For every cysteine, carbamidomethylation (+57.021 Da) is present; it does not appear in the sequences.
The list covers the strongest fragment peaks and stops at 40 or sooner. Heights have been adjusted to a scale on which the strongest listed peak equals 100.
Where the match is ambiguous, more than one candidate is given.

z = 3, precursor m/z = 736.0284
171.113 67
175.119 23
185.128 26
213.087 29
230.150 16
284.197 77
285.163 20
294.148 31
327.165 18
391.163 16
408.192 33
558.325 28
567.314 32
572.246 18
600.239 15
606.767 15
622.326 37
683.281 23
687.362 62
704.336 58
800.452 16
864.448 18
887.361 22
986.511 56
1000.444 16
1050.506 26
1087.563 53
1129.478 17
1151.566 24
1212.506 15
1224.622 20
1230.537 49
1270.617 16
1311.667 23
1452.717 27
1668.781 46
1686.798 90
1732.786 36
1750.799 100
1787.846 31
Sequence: GILATPDYSHTGELETLNM[+15.9949]K, probability 90%
Monoisotopic mass: 2205.0623 Da
Explained intensity: 60%
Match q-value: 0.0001
Source protein: Isocitrate dehydrogenase [NAD] subunit, mitochondrial (g.29266, A0A1B6FXP9)
Protein positions: 109-128
Stretches of unproven order: G1-I2, A4-T5, P6-H10, G12-E13, L14-E15, T16-L17, M19-K20
Explained peaks:
y2 294.148
y3 408.192
y5 622.326
y7 864.448
y9 1050.506
y10 1151.566
y15 1750.799
b2 171.113
b3 284.197
y2-CH4SO 230.150
y3-NH3 391.163
y5-CH4SO 558.325
y7-CH4SO 800.452
y9-CH4SO 986.511
y10-CH4SO 1087.563
y11-CH4SO 1224.622
y11-H2O 1270.617
y15-CH4SO 1686.798
y15-H2O 1732.786
y16-CH4SO 1787.846
int. PDYSH 600.239

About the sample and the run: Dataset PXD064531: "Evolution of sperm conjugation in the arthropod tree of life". Sample details: organism: Cuerna striata; material: spermatostyles (pooled from several males); extract: SDS-PAGE gel slice, in-gel tryptic digest; fraction: gel slice 3. The digest was prepared with trypsin. Instrument: Orbitrap Fusion Lumos.